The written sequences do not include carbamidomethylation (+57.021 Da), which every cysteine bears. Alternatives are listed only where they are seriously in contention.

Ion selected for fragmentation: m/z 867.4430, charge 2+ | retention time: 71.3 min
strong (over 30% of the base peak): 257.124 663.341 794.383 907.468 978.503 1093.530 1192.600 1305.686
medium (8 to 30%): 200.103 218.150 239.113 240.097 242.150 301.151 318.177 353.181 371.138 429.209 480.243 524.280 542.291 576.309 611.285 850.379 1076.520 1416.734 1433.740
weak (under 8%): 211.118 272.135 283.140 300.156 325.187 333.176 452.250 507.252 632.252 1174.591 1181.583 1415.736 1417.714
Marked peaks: y5 = 576.309; y6 +S = 663.341; y7 +M = 794.383; y8 +L = 907.468; y9 +A = 978.503; y10 +D = 1093.530; y11 +V = 1192.600; y12 +L = 1305.686; y13 +Q = 1433.740; b3 +TAQ = 301.151; b4 +Q = 429.209; b5 +L = 542.291; y2-NH3 = 272.135; y11-H2O = 1174.591; y13-H2O = 1415.736; b3-H2O = 283.140; b5-H2O = 524.280; int. AQ = 200.103; int. QL = 242.150; int. QQ = 257.124; int. DAL = 300.156
Proposed sequence: TAQQLVDALMSSSLNR
Confidence in the match: 99%
Molecular formula: C71H124N22O26S; Theoretical neutral mass: 1732.8778 Da; Intensity explained: 76%; From protein: EF-hand domain-containing protein (LMXM_08_1120, E9AMI2); Taxon: Leishmania mexicana; Measured neutral mass: 1732.871 Da

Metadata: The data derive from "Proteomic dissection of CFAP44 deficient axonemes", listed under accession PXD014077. Organism of origin: Leishmania mexicana MHOM/GT/2001/U1103. Experimental condition: strain: MHOM/GT/2001/U1103 Cas9 T7; material: flagellar skeletons (axonemes) of promastigotes; genotype: parental (Cas9 T7); extract: detergent- and salt-insoluble flagellar skeleton fraction. Protein cleavage by trypsin. Recorded with HCD fragmentation (instrument: Q Exactive).